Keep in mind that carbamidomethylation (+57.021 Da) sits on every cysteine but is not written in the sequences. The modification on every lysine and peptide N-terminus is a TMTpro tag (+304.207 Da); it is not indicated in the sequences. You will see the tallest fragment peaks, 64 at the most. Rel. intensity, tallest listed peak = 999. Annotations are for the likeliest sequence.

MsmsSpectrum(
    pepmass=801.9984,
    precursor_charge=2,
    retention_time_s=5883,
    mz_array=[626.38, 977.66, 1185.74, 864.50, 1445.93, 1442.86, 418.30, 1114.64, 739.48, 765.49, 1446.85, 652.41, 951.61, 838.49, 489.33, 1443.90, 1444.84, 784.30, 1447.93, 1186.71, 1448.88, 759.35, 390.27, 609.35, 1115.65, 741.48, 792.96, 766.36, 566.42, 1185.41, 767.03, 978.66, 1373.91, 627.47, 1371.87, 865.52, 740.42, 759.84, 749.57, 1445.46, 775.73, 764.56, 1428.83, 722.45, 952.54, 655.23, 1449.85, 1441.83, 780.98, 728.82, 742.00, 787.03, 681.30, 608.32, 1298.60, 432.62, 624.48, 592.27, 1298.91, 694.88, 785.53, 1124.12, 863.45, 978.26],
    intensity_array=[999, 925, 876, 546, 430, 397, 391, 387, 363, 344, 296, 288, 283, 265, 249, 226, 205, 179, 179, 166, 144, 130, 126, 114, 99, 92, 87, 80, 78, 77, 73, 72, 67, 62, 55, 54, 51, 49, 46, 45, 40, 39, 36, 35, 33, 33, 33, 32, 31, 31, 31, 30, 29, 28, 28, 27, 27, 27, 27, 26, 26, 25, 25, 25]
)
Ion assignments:
390.27 → a1
418.30 → b1
489.33 → b2
608.32 → y6-H2O
609.35 → y6-NH3
624.48 → a3
626.38 → y6
627.47 → y6 13C
652.41 → b3
722.45 → y7-NH3
739.48 → y7
740.42 → y7 13C
765.49 → b4
766.36 → b4 13C
792.96 → p-H2O^2+
838.49 → y8
864.50 → b5
865.52 → b5 13C
951.61 → y9
952.54 → y9 13C
977.66 → b6
1114.64 → y10
1115.65 → y10 13C
1185.74 → y11
1186.71 → y11 13C
1371.87 → b10
1428.83 → b11
Interpretation: IAYLVLPPSLGR (99%)
Formula: C70[13C]7H128N16[15N]2O18
Monoisotopic mass: 1601.9830 Da
Error: -0.4 ppm
Precursor neutral mass: 1601.982 Da

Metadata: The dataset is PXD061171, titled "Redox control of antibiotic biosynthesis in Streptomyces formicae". The sample was obtained from Streptomyces formicae. The sample: material: whole-cell biomass; medium: SFM agar; time: 5 days growth. The peptides come from proteins digested with trypsin. Note that the data were acquired on Orbitrap Eclipse with CID fragmentation. Fragments were measured at unit resolution, so match them within 0.5 m/z.